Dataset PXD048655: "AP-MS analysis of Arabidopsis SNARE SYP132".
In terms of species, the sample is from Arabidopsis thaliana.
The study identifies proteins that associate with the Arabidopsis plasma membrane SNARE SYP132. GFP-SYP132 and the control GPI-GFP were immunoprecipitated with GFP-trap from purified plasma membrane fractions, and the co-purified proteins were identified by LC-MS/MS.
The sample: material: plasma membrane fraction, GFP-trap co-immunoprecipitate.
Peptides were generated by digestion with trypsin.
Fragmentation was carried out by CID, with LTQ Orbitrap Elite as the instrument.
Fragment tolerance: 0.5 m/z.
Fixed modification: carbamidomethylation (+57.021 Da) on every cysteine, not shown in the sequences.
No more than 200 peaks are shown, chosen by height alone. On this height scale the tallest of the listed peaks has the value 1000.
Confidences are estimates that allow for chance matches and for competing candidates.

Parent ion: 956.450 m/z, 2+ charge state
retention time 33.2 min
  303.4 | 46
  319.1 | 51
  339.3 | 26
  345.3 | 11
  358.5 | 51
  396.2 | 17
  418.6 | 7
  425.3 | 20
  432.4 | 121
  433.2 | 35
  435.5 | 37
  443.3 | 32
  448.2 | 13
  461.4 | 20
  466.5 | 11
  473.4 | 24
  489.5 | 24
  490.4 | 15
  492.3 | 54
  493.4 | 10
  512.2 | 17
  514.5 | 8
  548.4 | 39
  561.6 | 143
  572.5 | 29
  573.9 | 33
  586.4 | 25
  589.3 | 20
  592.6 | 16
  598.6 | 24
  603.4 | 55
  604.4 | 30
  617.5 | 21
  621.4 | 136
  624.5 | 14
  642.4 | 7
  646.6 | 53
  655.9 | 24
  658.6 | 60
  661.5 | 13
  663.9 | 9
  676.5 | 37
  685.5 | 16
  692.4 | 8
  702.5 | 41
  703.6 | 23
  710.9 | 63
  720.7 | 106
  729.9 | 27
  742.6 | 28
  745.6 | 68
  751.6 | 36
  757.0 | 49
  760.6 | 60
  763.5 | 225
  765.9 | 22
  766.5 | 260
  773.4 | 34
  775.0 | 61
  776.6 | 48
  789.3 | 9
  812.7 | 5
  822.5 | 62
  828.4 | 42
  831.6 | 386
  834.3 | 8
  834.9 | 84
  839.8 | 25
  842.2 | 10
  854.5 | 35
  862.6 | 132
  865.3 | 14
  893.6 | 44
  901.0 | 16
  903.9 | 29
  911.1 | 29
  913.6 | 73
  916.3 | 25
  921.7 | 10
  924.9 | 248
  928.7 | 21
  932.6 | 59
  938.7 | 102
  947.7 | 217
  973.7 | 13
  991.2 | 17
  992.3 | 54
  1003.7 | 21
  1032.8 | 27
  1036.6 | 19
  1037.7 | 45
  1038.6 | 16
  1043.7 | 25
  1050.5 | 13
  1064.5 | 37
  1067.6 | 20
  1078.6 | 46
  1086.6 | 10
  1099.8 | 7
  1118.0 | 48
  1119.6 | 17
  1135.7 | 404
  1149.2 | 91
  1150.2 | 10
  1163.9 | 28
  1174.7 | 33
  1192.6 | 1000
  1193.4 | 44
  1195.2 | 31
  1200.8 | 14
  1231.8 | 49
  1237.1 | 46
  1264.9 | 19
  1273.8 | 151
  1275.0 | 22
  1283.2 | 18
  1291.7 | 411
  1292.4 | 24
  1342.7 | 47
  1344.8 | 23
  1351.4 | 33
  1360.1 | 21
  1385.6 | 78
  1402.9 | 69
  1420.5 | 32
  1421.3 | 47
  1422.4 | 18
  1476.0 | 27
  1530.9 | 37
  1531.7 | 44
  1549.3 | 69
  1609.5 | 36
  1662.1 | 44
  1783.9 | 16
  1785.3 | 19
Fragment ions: 303.4 y2, 432.4 y3, 433.2 y3 13C, 492.3 b4, 493.4 b4 13C, 561.6 y4, 603.4 b5-H2O, 621.4 b5, 676.5 y5, 702.5 b6-H2O, 720.7 b6, 745.6 y6-H2O, 760.6 b7-NH3, 763.5 y6, 831.6 y15++, 862.6 y7, 947.7 parent-H2O++, 1078.6 y9, 1135.7 y10, 1174.7 y11-H2O, 1192.6 y11, 1193.4 y11 13C, 1273.8 y12-H2O, 1275.0 y12-H2O 13C, 1291.7 y12, 1530.9 y14-H2O, 1531.7 y14-NH3
Sequences that fit:
#1 SYIQEVGGSEVSDEERK, almost certain, 99%
Chemical formula: C79H126N22O33
Monoisotopic mass: 1910.8858 Da
Matched intensity: 52%
Backbone bonds with an ion: 12 of 16
Measured neutral mass: 1910.885 Da
Order taken from the database: S1-Y2, I3-Q4, S9-E10, R16-K17